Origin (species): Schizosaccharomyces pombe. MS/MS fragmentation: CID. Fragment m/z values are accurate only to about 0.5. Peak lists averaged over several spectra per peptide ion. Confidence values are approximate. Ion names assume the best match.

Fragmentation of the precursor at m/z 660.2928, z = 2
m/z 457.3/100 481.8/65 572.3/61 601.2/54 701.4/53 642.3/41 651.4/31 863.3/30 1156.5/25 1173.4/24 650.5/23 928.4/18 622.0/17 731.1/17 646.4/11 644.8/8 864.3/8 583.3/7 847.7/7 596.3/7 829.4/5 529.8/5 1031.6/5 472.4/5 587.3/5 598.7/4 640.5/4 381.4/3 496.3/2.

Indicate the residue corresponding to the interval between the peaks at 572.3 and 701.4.
The interval measures 129.1 and matches glutamate (E), residue mass 129.0.

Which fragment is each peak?
457.3 = y4+; 572.3 = y5+ +D; 701.4 = y6+ +E; 481.8 = y8++ +NM(+15.99); 472.4 = b4+; 863.3 = b7+ +M(+15.99)ED; 1173.4 = b10+ +PNV; 601.2 = b5-H2O+; 1156.5 = b10-NH3+; 651.4 = prec-H2O++; 864.3 = b7+ isotope

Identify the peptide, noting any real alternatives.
{"EDINM(+15.99)EDPNVK": "near certain"}